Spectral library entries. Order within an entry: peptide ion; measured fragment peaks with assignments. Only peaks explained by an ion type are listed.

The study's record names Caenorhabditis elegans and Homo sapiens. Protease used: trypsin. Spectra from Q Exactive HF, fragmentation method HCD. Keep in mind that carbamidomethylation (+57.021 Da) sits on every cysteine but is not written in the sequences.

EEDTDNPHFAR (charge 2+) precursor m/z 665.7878
102.056 [0.49] (a1); 110.072 [0.82] (imm H)
175.119 [0.45] (y1); 231.097 [0.38] (a2)
241.082 [0.38] (b2-H2O); 246.157 [0.36] (y2)
314.173 [0.24] (y5++); 356.108 [0.22] (b3-H2O)
393.223 [0.52] (y3); 457.157 [0.14] (b4-H2O)
530.284 [0.20] (y4); 627.337 [1.00] (y5)
741.378 [0.43] (y6); 856.403 [0.24] (y7)
957.453 [0.20] (y8); 1072.490 [0.31] (y9)
Estimated probability: 99%

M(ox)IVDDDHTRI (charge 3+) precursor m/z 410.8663
86.097 [1.00] (imm L/I); 88.040 [0.08] (imm D)
110.072 [0.41] (imm H); 112.087 [0.05] (imm R-NH3)
114.092 [0.16] (y1-H2O); 197.128 [0.13] (b2-CH4SO)
233.132 [0.22] (a2); 263.659 [0.10] (y4++)
288.203 [0.08] (y2); 321.173 [0.10] (y5++)
378.686 [0.06] (y6++); 389.251 [0.16] (y3)
389.533 [0.06] (precursor-CH4SO+++); 436.199 [0.14] (y7++)
485.732 [0.08] (y8++); 526.314 [0.09] (y4)
542.272 [0.09] (y9++); 871.395 [0.08] (y7)
Estimated probability: 99%

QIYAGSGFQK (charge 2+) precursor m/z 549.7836
84.045 [0.15] (imm Q-NH3); 84.081 [0.20] (imm K-NH3)
86.097 [0.36] (imm L/I); 101.071 [0.28] (a1)
120.081 [0.29] (imm F); 129.066 [0.17] (int AG)
129.103 [0.33] (y1-H2O); 130.086 [0.18] (y1-NH3)
136.076 [1.00] (imm Y); 147.113 [0.34] (y1)
207.113 [0.10] (int YA-CO); 214.155 [0.45] (a2)
224.139 [0.15] (b2-H2O); 225.123 [0.07] (b2-NH3)
235.108 [0.05] (int YA); 242.150 [0.11] (b2)
257.161 [0.07] (y2-H2O); 258.145 [0.15] (y2-NH3)
275.171 [0.10] (y2); 387.203 [0.05] (b3-H2O)
388.187 [0.08] (b3-NH3); 420.191 [0.04] (int SGFQ)
479.262 [0.06] (y4); 540.773 [0.09] (precursor-H2O++)
566.296 [0.06] (y5); 623.316 [0.27] (y6)
659.313 [0.06] (b7-H2O); 694.355 [0.20] (y7)
857.415 [0.19] (y8)
Estimated probability: 99%